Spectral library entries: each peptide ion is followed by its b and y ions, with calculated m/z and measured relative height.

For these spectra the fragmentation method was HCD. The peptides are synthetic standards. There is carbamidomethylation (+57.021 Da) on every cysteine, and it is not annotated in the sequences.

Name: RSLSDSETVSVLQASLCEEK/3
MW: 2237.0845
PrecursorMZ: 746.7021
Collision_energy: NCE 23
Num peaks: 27
147.113 167 y1
276.155 66 y2
405.198 58 y3
488.241 179 b9++
531.757 248 b10++
539.266 250 y9++
565.229 354 y4
581.291 265 b11++
637.833 501 b12++
678.313 206 y5
701.862 223 b13++
732.374 57 y13++
737.381 688 b14++
765.345 908 y6
775.358 76 b7
780.897 87 b15++
836.382 992 y7
876.406 275 b8
964.440 999 y8
975.474 366 b9
1046.497 83 b19++
1062.506 299 b10
1077.525 697 y9
1161.575 464 b11
1176.593 77 y10
1263.625 269 y11
1274.659 81 b12

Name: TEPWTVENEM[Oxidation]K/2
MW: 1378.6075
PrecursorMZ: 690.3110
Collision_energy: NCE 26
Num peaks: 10
147.113 41 y1
231.098 109 b2
294.148 24 y2
537.234 26 y4
575.266 999 y9++
666.276 69 y5
765.345 43 y6
866.392 190 y7
1052.472 58 y8
1149.525 159 y9

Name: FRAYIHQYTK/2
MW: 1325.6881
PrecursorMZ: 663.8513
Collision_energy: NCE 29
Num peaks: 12
147.113 377 y1
248.160 431 y2
394.714 184 b6++
411.224 396 y3
458.743 999 b7++
540.275 473 b8++
590.799 211 b9++
651.361 130 b5
676.341 110 y5
788.420 617 b6
789.425 187 y6
916.479 509 b7

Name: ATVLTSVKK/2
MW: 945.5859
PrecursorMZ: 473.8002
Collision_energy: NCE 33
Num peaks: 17
147.113 107 y1
173.092 350 b2
272.160 59 b3
275.208 302 y2
281.682 12 y5++
338.224 45 y6++
374.276 80 y3
385.245 22 b4
387.758 129 y7++
438.282 99 y8++
461.308 210 y4
486.292 8 b5
562.356 799 y5
675.440 999 y6
774.508 525 y7
800.488 3 b8
875.556 52 y8

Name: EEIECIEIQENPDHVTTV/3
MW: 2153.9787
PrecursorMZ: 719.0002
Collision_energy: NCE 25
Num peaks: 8
259.092 607 b2
661.250 316 b5
768.389 520 y7
774.334 581 b6
882.432 640 y8
903.376 999 b7
1011.474 443 y9
1016.461 341 b8

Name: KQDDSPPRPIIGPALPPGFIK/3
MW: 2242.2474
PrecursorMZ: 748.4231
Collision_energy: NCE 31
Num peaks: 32
147.113 424 y1
257.161 128 b2
260.197 413 y2
329.700 53 y6++
372.188 154 b3
407.265 49 y3
462.730 100 b8++
470.287 80 y9++
487.215 286 b4
511.257 40 b9++
561.340 161 y5
574.247 89 b5
624.341 92 b11++
652.852 89 b12++
658.392 999 y6
660.408 45 y13++
736.896 268 b14++
771.476 72 y7
786.985 72 y15++
793.438 671 b15++
835.511 327 y16++
841.965 64 b16++
879.027 423 y17++
919.002 92 b18++
936.541 185 y18++
939.566 78 y9
992.536 198 b19++
994.054 501 y19++
996.588 86 y10
1049.078 60 b20++
1058.083 347 y20++
1585.870 74 b15